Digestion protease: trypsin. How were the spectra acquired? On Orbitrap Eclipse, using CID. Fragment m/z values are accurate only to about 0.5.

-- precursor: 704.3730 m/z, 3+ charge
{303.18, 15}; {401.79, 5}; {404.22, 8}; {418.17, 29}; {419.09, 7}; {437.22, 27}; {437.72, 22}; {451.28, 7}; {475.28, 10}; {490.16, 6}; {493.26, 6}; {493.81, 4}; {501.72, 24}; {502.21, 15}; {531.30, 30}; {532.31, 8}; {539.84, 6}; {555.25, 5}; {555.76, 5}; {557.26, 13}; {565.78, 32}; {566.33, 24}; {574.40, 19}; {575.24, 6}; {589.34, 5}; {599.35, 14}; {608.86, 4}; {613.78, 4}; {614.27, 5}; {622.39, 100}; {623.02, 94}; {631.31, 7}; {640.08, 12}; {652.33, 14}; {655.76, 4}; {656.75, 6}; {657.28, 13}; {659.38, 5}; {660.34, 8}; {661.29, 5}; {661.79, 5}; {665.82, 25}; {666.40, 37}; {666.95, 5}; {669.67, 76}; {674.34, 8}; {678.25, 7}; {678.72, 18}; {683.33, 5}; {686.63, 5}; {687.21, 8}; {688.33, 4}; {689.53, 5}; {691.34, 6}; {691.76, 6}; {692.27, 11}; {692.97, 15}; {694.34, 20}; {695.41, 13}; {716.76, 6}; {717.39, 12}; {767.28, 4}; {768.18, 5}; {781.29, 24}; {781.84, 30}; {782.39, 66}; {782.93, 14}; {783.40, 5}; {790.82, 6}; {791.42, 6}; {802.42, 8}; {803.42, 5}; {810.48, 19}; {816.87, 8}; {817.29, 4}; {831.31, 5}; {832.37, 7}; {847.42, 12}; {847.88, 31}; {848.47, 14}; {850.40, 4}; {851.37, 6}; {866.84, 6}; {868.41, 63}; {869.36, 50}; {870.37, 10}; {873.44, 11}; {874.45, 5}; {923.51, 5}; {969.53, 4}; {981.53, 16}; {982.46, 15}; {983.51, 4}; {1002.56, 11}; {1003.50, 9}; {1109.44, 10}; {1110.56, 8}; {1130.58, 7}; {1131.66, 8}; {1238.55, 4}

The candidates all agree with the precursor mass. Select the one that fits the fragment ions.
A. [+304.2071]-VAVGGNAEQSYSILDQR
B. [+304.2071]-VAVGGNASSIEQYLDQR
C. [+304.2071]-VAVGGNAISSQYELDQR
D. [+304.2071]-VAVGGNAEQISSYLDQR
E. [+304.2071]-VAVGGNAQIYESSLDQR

D - [+304.2071]-VAVGGNAEQISSYLDQR. Matches (b and y ions) = 17 for A, 14 for B, 13 for C, 20 for D and 14 for E.

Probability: 0.99
Explained peaks: 303.18 [y(2)], 418.17 [y(3)], 531.30 [y(4)], 694.34 [y(5)], 781.29 [y(6)], 868.41 [y(7)], 981.53 [y(8)], 1109.44 [y(9)], 555.25 [y(9)^2+], 1238.55 [y(10)], 404.22 [b(1)], 475.28 [b(2)], 574.40 [b(3)], 802.42 [b(6)], 873.44 [b(7)], 1002.56 [b(8)], 501.72 [b(8)^2+], 1130.58 [b(9)], 565.78 [b(9)^2+], 622.39 [b(10)^2+], 665.82 [b(11)^2+], 847.88 [b(14)^2+], 850.40 [y(7)-18], 851.37 [y(7)-17], 781.84 [b(13)-18^2+], 419.09 [y(3) isotope], 532.31 [y(4) isotope], 575.24 [b(3) isotope], 803.42 [b(6) isotope], 874.45 [b(7) isotope], 1003.50 [b(8) isotope], 1110.56 [y(9) isotope]